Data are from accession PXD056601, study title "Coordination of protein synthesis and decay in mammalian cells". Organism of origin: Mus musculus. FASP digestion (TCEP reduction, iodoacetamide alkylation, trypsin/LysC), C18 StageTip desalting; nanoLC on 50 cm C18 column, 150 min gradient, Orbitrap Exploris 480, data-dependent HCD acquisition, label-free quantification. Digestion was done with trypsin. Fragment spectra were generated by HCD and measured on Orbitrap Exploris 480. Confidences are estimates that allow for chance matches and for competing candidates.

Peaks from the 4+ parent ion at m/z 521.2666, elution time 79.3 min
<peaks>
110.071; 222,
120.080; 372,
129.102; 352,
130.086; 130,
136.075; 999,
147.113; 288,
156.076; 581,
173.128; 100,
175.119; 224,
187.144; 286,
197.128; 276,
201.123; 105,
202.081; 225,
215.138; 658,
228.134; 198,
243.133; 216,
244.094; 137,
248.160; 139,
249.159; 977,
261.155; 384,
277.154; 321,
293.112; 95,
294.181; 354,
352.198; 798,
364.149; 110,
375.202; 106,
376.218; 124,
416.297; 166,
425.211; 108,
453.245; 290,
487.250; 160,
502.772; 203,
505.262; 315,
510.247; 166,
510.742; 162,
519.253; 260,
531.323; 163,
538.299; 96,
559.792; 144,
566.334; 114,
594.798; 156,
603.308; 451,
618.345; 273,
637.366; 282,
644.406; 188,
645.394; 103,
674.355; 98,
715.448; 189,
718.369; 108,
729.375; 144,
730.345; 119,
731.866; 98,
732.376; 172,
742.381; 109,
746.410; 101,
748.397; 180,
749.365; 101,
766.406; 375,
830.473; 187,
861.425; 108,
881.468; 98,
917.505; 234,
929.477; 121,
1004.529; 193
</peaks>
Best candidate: QKHSQAVEELADQLEQTK [highly likely, 90%]
Modified residues: none; Chemical formula: C87H144N26O33; Backbone bonds with an ion: 8 of 17; Protein: Myosin-9 (Myh9, Q8VDD5); Position in protein: 1192-1209; Measured neutral mass: 2081.037 Da
Identified fragments: 110.071: Imm-H | 120.080: b2-H2O^2+ | 129.102: y1-H2O | 130.086: y1-NH3 | 147.113: y1 | 248.160: y2 | 376.218: y3 | 487.250: y4-H2O | 505.262: y4 | 510.247: b9-H2O^2+ | 510.742: b9-NH3^2+ | 519.253: b9^2+ | 618.345: y5 | 729.375: y6-NH3 | 746.410: y6 | 861.425: y7
Looks chimeric with: LYEALTPVH, charge 2, m/z 521.78; its peaks: 156.076: y1 | 277.154: b2 | 352.198: y3 | 453.245: y4 | 637.366: y6 | 766.406: y7 | 929.477: y8